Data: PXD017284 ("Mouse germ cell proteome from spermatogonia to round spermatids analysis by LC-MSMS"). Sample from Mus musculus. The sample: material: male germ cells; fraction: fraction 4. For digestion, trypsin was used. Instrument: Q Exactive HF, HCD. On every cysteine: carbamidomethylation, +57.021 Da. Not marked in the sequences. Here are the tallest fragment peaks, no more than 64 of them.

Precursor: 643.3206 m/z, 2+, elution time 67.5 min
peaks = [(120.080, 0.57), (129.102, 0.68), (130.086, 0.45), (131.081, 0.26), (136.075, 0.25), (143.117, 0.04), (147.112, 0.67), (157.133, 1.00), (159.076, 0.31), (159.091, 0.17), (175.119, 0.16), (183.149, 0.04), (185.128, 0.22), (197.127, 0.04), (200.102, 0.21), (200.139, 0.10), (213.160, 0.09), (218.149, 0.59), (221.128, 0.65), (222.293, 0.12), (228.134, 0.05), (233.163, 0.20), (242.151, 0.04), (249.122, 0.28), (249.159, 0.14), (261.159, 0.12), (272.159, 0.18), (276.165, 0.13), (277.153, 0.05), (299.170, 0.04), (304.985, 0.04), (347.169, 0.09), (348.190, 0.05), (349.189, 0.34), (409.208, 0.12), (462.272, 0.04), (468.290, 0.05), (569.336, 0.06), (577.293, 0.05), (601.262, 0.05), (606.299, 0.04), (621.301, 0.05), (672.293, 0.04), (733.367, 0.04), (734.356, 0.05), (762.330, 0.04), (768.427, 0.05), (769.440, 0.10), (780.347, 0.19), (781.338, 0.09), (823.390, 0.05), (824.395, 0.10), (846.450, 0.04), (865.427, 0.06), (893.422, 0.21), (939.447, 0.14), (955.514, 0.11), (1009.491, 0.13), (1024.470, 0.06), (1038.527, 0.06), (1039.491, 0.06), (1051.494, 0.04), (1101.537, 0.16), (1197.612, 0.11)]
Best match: AITGASLADIMAK plus an aluminium ion in place of three protons (+23.958 Da), site not determined 90%
Peak labels: 157.133 = a2; 129.102 = y1-H2O; 147.112 = y1; 218.149 = y2; 130.086 = y1-NH3; 349.189 = y3; 185.128 = b2; 272.159 = int. ITG; 200.139 = y2-H2O; 601.262 = y5; 462.272 = y4; 672.293 = y6